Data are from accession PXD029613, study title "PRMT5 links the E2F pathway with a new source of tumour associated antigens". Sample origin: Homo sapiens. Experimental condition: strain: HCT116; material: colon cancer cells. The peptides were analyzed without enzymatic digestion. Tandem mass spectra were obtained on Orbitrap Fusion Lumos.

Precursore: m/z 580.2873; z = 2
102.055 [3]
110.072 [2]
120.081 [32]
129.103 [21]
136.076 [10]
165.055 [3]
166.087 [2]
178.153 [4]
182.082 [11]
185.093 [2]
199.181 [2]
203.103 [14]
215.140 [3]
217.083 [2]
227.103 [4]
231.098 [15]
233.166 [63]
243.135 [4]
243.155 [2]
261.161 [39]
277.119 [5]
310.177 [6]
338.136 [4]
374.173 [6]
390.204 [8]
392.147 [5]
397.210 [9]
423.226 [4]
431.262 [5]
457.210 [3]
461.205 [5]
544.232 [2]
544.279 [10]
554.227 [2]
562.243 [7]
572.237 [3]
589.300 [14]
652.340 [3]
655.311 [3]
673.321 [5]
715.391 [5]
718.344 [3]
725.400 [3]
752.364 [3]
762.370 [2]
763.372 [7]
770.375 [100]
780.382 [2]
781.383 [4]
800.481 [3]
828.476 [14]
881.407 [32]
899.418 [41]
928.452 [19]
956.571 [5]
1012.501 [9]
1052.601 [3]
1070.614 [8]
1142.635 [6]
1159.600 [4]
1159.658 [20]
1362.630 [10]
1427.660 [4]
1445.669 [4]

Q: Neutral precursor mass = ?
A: 1158.560 Da; that is (m/z − 1.00728) times 2.

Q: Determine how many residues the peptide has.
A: A total of 9 residues.

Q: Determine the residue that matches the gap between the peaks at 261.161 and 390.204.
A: The residue matching the gap of 129.043 is glutamate (E), residue mass 129.043.

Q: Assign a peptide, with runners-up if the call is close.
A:
1. FLEPEFSKY [99%]

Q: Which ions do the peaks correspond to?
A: 102.055 (imm(E)), 120.081 (imm(F)), 136.076 (imm(Y)), 182.082 (y1), 215.140 (int(LE-CO)), 227.103 (int(EP)), 233.166 (a2), 243.135 (int(LE)), 261.161 (b2), 277.119 (int(EF)), 310.177 (y2), 374.173 (int(PEF)), 390.204 (b3), 397.210 (y3), 461.205 (int(PEFS)), 544.279 (y4), 589.300 (int(PEFSK)), 655.311 (y5-H2O), 673.321 (y5), 752.364 (y6-H2O), 763.372 (b6), 770.375 (y6), 881.407 (y7-H2O), 899.418 (y7), 1012.501 (y8)

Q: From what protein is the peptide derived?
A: Discoidin, CUB and LCCL domain-containing protein 2 (DCBLD2, Q96PD2), residues 202 to 210.